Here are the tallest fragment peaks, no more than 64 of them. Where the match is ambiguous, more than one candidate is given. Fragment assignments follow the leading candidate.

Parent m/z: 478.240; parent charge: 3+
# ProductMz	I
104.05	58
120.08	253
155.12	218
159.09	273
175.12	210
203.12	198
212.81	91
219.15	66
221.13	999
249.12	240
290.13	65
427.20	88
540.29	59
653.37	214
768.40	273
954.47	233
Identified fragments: 104.05 [immonium M]; 120.08 [immonium F]; 159.09 [immonium W]; 175.12 [y1]; 221.13 [a2]; 249.12 [b2]; 427.20 [y3]; 540.29 [y4]; 653.37 [y5]; 768.40 [y6]; 954.47 [y7]
What it could be:
- TFVMWDIIHDR (confidence 0.75)
- TFVMWDLIHDR (confidence 0.25)
Measured neutral mass: 1431.698 Da

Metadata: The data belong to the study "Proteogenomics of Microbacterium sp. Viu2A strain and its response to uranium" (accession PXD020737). Species of origin: Microbacterium sp. Conditions of this sample: strain: Viu2A. Proteins were digested with trypsin. Data acquired on Q Exactive HF.